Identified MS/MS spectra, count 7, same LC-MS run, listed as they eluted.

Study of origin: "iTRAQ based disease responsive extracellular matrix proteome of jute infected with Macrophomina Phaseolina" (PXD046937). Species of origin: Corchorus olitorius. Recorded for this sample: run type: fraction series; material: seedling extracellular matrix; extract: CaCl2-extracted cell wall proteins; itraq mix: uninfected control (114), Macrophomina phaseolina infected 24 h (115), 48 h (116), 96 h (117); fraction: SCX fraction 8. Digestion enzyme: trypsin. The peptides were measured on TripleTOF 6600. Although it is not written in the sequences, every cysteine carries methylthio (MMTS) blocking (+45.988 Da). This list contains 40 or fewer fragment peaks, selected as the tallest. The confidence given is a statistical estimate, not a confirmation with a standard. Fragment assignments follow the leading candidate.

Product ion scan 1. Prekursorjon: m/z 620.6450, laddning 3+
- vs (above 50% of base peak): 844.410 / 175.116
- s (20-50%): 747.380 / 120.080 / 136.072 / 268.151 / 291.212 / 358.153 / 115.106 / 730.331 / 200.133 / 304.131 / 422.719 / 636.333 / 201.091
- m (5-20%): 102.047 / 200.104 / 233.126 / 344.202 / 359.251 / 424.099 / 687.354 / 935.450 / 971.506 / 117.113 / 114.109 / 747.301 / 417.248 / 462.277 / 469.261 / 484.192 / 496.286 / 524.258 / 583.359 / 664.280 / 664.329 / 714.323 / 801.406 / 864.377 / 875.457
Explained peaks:
y(1) +R 175.116
y(3) +LE 417.248
y(6) +NTD 747.380
y(7) +P 844.410
y(7)^2 422.719
y(14)^2 801.406
b(5)-NH3 484.192
b(7)-NH3 730.331
Plausible peptides:
1. GSNIEVM(+15.99)LGVPNTDLER (90%)
Chemical formula: C77H130N22O29S; Calculated monoisotopic mass: 1858.9095 Da; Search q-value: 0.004; Stretches of unproven order: G1-N3, I4-V10, N12-D14, L15-E16

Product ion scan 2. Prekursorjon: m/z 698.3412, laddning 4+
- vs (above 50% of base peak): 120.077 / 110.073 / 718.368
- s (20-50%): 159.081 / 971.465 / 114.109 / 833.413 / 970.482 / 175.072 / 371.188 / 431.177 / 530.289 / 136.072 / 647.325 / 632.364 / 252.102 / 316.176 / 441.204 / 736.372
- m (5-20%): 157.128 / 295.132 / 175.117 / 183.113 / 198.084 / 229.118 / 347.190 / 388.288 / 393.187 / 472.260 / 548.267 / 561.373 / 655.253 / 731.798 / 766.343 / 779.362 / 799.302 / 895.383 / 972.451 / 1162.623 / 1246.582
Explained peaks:
y(1) +R 175.117
y(5) 548.267
y(6) +V 647.325
y(7) +A 718.368
y(8) +D 833.413
y(9) +H 970.482
b(2) +SS 175.072
y(5)-H2O 530.289
b(9)-H2O 799.302
int DALA 371.188
imm(H) 110.073
Plausible peptides:
1. SSSGPNTDALADALAIAQHHDAVSGTQR (90%)
Chemical formula: C114H184N38O44; Calculated monoisotopic mass: 2789.3329 Da; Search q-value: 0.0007; Stretches of unproven order: S3-H19, S24-Q27

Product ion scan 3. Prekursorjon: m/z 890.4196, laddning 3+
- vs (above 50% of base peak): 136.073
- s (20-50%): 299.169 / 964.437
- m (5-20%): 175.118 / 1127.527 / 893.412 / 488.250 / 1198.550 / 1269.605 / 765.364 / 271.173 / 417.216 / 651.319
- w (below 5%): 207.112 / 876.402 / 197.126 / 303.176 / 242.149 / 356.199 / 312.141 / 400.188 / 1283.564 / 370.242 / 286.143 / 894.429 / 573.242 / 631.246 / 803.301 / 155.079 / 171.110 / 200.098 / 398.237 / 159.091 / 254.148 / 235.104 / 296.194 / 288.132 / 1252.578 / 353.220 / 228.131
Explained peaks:
y(1) +R 175.118
y(2) +Q 303.176
y(3) +N 417.216
y(4) +A 488.250
y(5) +Y 651.319
y(6) +N 765.364
y(7) +Q 893.412
y(8) +A 964.437
y(9) +Y 1127.527
y(10) +A 1198.550
y(11) +A 1269.605
b(3) +AAV 242.149
b(4) +G 299.169
b(5) +V 398.237
y(2)-NH3 286.143
y(3)-NH3 400.188
y(7)-NH3 876.402
y(11)-NH3 1252.578
b(13)-H2O 1283.564
a(4) 271.173
a(5) 370.242
int GP 155.079
int AV 171.110
int AQ 200.098
int AY-CO 207.112
int AVG 228.131
int AY 235.104
int VGP 254.148
int TW 288.132
int PMTWD 631.246
imm(Y) 136.073
imm(W) 159.091
y(7) M+1 894.429
Plausible peptides:
1. AAVGVGPMTWDDTVAAYAQNYANQR (99%)
Chemical formula: C116H173N33O38S; Calculated monoisotopic mass: 2668.2340 Da; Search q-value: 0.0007; Stretches of unproven order: A1-V3, G6-V14

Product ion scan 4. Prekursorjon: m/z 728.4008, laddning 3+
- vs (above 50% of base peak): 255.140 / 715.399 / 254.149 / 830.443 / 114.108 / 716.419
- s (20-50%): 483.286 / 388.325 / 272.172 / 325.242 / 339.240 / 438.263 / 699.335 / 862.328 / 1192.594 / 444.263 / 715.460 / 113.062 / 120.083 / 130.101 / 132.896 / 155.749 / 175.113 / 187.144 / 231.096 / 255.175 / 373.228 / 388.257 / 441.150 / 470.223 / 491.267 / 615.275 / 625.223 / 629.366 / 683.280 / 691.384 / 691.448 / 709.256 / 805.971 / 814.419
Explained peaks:
y(1) +R 175.113
y(2) +P 272.172
y(4) +TA 444.263
y(7) +GTL 715.399
y(8) +D 830.443
y(2)-NH3 255.140
y(16)-NH3^2 814.419
int PGV 254.149
imm(F) 120.083
Plausible peptides:
1. (+42.01)-AVTKPGVIALFDVDGTLTAPR (85%)
2. something unlisted (15%)
Chemical formula: C99H163N25O30; Calculated monoisotopic mass: 2182.1998 Da; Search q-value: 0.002; Stretches of unproven order: A1-V13, G15-L17, T18-A19

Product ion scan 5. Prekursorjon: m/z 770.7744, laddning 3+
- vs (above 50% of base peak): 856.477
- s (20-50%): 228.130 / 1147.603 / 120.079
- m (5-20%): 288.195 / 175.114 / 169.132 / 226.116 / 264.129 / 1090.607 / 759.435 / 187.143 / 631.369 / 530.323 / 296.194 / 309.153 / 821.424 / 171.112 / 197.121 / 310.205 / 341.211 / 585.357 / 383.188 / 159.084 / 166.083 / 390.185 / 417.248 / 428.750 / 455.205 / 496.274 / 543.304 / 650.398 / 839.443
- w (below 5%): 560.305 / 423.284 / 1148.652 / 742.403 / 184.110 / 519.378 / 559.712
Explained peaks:
y(1) +R 175.114
y(2) +L 288.195
y(3) +E 417.248
y(4) +L 530.323
y(5) +T 631.369
y(6) +Q 759.435
y(7) +P 856.477
y(7)^2 428.750
y(9) +SF 1090.607
y(10) +G 1147.603
b(2) +LN 228.130
b(3) +L 341.211
b(6) +PVL 650.398
y(6)-NH3 742.403
y(7)-NH3 839.443
int IG 171.112
int PQ 226.116
int LPV 310.205
int LPVL 423.284
imm(F) 120.079
Plausible peptides:
1. LNLPVLPTTTIGSFPQTLELR (99%)
Chemical formula: C106H176N26O31; Calculated monoisotopic mass: 2309.2995 Da; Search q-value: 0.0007; Stretches of unproven order: L1-N2, P4-L6, P7-I11, S13-F14

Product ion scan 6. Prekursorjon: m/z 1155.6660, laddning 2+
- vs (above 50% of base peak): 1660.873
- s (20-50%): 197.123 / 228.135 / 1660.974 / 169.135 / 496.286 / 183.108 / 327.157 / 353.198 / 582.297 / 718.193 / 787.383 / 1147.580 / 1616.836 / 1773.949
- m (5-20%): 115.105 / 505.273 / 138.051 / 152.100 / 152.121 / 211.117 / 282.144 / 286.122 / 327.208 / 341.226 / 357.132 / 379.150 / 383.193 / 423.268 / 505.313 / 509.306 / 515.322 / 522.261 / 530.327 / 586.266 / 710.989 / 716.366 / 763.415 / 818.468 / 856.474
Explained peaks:
y(4) 530.327
y(7) +PQT 856.474
y(10) +GSF 1147.580
y(15) 1660.873
y(16) +L 1773.949
b(2) +LN 228.135
b(3) +L 341.226
int PQT 327.157
Plausible peptides:
1. LNLPVLPTTTIGSFPQTLELR (90%)
Chemical formula: C106H176N26O31; Calculated monoisotopic mass: 2309.2995 Da; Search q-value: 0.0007; Stretches of unproven order: L1-N2, P4-V5, P7-I11, G12-F14, P15-T17, L18-R21

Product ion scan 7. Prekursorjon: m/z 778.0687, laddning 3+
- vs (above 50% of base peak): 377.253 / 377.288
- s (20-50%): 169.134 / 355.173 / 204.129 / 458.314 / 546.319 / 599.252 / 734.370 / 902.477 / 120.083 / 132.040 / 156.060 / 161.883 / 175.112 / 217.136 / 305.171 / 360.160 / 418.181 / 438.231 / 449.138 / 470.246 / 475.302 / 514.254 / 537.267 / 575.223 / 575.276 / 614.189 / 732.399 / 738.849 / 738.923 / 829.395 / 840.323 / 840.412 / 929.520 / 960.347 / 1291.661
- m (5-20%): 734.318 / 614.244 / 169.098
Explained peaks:
y(2) +GK 204.129
y(3) +T 305.171
y(5) +IG 475.302
y(6) +A 546.319
y(7) +W 732.399
y(12) 1291.661
b(7) 829.395
b(5)-NH3 599.252
Plausible peptides:
1. VTNWDNVVLAYEPVWAIGTGK (90%)
Chemical formula: C109H162N26O31; Calculated monoisotopic mass: 2331.1899 Da; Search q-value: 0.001; Stretches of unproven order: V1-V7, V8-L9, A10-V14, I17-G18, G20-K21